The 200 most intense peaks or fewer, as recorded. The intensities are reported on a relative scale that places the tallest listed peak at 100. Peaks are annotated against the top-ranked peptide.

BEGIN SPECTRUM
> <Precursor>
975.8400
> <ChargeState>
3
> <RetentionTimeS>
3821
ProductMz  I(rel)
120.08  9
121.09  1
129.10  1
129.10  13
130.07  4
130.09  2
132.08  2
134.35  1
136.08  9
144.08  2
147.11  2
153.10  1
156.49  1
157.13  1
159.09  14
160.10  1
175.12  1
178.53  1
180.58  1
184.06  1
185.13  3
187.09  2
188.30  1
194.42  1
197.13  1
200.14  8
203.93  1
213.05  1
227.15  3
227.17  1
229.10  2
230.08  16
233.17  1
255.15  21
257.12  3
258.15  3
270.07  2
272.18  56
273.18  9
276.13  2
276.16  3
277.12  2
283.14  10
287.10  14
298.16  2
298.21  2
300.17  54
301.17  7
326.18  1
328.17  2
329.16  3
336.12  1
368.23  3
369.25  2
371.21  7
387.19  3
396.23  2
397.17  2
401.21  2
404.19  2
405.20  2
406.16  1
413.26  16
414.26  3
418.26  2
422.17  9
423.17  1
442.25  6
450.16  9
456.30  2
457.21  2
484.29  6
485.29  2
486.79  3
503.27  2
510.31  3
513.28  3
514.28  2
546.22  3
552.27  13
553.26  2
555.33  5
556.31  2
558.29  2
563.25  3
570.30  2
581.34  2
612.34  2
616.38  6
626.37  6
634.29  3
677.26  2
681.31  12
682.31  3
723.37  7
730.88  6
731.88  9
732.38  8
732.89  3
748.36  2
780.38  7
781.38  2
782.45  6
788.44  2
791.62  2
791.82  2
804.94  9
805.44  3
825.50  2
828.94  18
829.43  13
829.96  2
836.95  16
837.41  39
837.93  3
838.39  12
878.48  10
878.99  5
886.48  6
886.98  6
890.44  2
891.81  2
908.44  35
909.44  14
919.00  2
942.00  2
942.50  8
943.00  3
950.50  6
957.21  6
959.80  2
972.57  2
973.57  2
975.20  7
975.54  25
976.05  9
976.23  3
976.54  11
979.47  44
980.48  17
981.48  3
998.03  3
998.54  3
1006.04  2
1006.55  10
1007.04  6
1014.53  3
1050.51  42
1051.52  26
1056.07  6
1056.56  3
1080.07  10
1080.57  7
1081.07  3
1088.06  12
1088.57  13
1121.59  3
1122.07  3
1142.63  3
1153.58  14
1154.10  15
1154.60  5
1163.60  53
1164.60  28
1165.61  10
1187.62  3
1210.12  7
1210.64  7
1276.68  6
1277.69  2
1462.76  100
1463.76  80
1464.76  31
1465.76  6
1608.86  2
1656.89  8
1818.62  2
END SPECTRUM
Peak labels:
147.11,y(1) +K
276.16,y(2) +E
405.20,y(3) +E
552.27,y(4) +F
681.31,y(5) +E
780.38,y(6) +V
837.41,y(7) +G
908.44,y(8) +A
979.47,y(9) +A
1050.51,y(10) +A
1163.60,y(11) +L
1276.68,y(12) +L
1462.76,y(13) +W
731.88,y(13) 2+
1187.62,b(21) 2+
129.10,y(1)-H2O
130.09,y(1)-NH3
258.15,y(2)-H2O
387.19,y(3)-H2O
723.37,b(12)-H2O 2+
157.13,internal LA-CO
185.13,internal LA
227.17,internal LL
272.18,internal WL-CO
277.12,internal EF
298.21,internal LLA
300.17,internal WL
369.25,internal LLAA
413.26,internal WLL
484.29,internal WLLA
120.08,immonium F
136.08,immonium Y
159.09,immonium W
121.09,immonium F 13C
160.10,immonium W 13C
273.18,internal WL-CO 13C
301.17,internal WL 13C
414.26,internal WLL 13C
682.31,y(5) 13C
732.38,y(13) 2+ 13C
732.89,y(13) 2+ 13C2
781.38,y(6) 13C
909.44,y(8) 13C
980.48,y(9) 13C
981.48,y(9) 13C2
1051.52,y(10) 13C
1164.60,y(11) 13C
1463.76,y(13) 13C
1464.76,y(13) 13C2
1465.76,y(13) 13C3
Top candidate: YSNIRGRMESIRWLLAAAGVEFEEK (confident, 99%)
Modifications: none | Calculated monoisotopic mass: 2924.4967 Da | Bonds covered: 13 of 24 | Taxon: Homo sapiens | Neutral mass: 2924.498 Da | Residues whose order the peaks leave open: Y1-R12

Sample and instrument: Source species: Homo sapiens. Fragmentation: HCD.